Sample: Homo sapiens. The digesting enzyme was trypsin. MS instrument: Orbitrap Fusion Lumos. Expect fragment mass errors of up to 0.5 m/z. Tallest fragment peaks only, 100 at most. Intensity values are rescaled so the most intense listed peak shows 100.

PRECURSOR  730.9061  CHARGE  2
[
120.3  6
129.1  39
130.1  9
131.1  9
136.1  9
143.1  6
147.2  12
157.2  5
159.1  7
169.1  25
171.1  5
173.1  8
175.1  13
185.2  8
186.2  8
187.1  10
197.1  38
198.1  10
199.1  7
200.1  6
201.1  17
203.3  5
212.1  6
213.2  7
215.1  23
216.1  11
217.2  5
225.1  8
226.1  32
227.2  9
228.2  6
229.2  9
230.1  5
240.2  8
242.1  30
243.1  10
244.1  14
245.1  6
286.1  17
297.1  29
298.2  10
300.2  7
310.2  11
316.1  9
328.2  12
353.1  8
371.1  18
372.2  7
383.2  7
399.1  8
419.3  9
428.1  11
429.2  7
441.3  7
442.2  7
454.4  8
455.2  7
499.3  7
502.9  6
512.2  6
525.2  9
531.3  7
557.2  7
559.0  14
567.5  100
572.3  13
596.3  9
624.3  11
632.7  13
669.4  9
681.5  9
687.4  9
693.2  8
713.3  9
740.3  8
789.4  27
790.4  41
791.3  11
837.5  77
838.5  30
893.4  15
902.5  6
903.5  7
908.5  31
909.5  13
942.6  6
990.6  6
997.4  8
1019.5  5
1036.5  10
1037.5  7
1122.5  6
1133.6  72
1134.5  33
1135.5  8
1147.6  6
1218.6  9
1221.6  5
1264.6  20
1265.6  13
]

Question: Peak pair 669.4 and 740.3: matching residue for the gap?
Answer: A difference of 70.9 is observed; it matches alanine (A), residue mass 71.0.

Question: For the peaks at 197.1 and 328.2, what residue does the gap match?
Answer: The gap equals 131.1 and corresponds to methionine (M), which has a residue mass of 131.0.

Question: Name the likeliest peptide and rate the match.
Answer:
1. VPMPQAPAGLAGPVR - 99%

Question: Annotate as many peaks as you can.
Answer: a2 = 169.1 | y1 = 175.1 | b2 = 197.1 | a3 = 300.2 | b3-H2O = 310.2 | b3 = 328.2 | y3 = 371.1 | y9++ = 419.3 | y4 = 428.1 | y5 = 499.3 | a5 = 525.2 | y12++ = 567.5 | a6 = 596.3 | b6 = 624.3 | y7 = 669.4 | y14++ = 681.5 | y8 = 740.3 | y9 = 837.5 | y9 isotope = 838.5 | y10 = 908.5 | y10 isotope = 909.5 | y11-NH3 = 1019.5 | y11 = 1036.5 | y11 isotope = 1037.5 | y12 = 1133.6 | y12 isotope = 1134.5 | y13 = 1264.6 | y13 isotope = 1265.6

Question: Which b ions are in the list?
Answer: b2, b3 and b6.